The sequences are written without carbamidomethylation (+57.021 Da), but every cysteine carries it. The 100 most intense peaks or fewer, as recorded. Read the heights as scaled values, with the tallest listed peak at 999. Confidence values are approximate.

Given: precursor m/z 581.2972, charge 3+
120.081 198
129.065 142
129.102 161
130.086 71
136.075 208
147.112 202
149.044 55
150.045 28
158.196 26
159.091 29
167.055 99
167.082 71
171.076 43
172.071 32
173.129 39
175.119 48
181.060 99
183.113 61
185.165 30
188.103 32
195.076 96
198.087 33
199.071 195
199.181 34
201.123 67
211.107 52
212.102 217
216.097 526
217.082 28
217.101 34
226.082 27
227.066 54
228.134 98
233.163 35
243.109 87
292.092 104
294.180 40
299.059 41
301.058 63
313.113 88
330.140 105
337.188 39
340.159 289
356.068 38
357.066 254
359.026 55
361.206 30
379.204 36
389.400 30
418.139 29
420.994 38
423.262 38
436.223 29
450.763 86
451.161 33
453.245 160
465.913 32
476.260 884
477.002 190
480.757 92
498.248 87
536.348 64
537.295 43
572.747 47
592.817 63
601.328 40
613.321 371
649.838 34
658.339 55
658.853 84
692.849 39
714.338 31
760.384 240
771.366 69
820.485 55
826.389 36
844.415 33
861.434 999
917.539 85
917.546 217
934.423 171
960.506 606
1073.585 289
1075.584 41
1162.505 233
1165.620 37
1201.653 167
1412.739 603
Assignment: TNNPNQLVTFHPFGR
Reliability: secure, 99%
Precursor error: +0.1 ppm
Matched intensity: 62%
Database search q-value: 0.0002
Protein: Glycoside hydrolase (BKM63_19775, A0A1J7BNN6)
Protein positions: 212-226
Species: Flavobacterium johnsoniae
Neutral mass: 1740.870 Da
Peak assignments:
120.081  Imm-F
173.129  int. VT-CO
175.119  y1
183.113  int. VT-H2O
188.103  a2
198.087  b2-H2O
199.071  b2-NH3
201.123  int. VT
212.102  int. NP
216.097  b2
217.101  b2 13C
243.109  int. NQ
313.113  b3-NH3
330.140  b3
340.159  int. PNQ
379.204  y3
453.245  int. PNQL
476.260  y4
480.757  y8 2+
537.295  y9 2+
592.817  y10-NH3 2+
601.328  y10 2+
613.321  y5
649.838  y11-NH3 2+
658.339  y11 2+
760.384  y6
844.415  y7-NH3
861.434  y7
960.506  y8
1073.585  y9
1201.653  y10
1412.739  y12

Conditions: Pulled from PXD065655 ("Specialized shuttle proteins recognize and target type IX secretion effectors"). The biological source of the sample is Flavobacterium johnsoniae. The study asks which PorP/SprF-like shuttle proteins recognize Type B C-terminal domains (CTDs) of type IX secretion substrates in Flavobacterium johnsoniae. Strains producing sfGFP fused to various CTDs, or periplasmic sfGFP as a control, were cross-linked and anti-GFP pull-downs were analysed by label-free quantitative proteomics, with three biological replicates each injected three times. Sample conditions: strain: CJ1827 (streptomycin-resistant derivative of ATCC 17061); material: cell lysate; medium: Casitone Yeast Extract (CYE); extract: anti-GFP co-immunoprecipitation after DSSO cross-linking. Protease: trypsin. Mass spectrometer used: Q Exactive Plus. Fragment peaks have been charge-reduced to 1+ wherever their charge could be determined.